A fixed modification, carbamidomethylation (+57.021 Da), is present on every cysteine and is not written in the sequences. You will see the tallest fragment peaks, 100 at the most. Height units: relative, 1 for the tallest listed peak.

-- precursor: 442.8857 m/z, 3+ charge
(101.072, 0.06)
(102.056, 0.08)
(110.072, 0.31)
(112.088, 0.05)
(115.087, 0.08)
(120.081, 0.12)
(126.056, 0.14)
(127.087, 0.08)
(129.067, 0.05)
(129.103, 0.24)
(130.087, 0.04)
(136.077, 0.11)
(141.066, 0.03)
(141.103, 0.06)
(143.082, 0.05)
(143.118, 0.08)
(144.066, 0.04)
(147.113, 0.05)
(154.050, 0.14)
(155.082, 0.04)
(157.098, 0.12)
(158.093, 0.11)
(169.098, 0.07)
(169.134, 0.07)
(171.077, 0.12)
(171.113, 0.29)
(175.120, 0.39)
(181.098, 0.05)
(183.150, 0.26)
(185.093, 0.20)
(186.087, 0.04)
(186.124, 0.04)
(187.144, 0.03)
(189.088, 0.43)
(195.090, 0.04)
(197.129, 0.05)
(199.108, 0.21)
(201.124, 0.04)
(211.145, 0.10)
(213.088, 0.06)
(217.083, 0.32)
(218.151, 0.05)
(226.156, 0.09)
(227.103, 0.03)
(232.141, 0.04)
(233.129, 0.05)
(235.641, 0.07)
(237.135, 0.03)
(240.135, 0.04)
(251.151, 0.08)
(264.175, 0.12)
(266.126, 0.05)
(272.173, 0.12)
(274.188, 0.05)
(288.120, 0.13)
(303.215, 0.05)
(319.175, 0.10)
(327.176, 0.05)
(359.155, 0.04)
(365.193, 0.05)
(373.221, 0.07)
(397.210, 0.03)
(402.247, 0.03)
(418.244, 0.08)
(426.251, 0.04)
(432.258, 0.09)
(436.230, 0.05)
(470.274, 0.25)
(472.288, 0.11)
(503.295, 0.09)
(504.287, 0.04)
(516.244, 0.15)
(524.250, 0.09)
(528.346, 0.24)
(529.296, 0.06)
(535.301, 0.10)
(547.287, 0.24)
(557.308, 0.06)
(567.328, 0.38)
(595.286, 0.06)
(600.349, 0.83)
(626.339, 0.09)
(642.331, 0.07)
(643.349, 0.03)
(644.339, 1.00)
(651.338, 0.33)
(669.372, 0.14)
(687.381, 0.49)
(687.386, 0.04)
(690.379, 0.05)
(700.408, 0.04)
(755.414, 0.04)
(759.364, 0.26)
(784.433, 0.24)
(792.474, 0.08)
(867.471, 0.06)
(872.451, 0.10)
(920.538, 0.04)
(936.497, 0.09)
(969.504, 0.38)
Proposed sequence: HLTDGAGQDLSGR (good)
Formula: C53H87N19O21; Theoretical neutral mass: 1325.6324 Da; Precursor mass error: +2.2 ppm; Explained intensity: 13%; Protein: Aspartate carbamoyltransferase (pyrB, A0ABY3ZA94); Residues: 149-161; Measured neutral mass: 1325.635 Da
Labelled peaks:
- 175.120: y1
- 110.072: Imm-H
- 547.287: y5
- 158.093: y1-NH3
- 319.175: y3
- 524.250: b5
- 432.258: y4
- 251.151: b2
- 595.286: b6
- 101.072: Imm-Q
- 112.088: Imm-R-NH3
- 232.141: y2

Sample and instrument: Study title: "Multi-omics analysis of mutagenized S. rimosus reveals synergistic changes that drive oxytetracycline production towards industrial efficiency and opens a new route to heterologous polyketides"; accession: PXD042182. Sample: Streptomyces rimosus subsp. rimosus. The sample: material: cells. Enzyme used for proteolysis: trypsin. Acquisition instrument: Q Exactive HF. Fragment m/z values are singly charged equivalents where a charge could be assigned, and as recorded otherwise.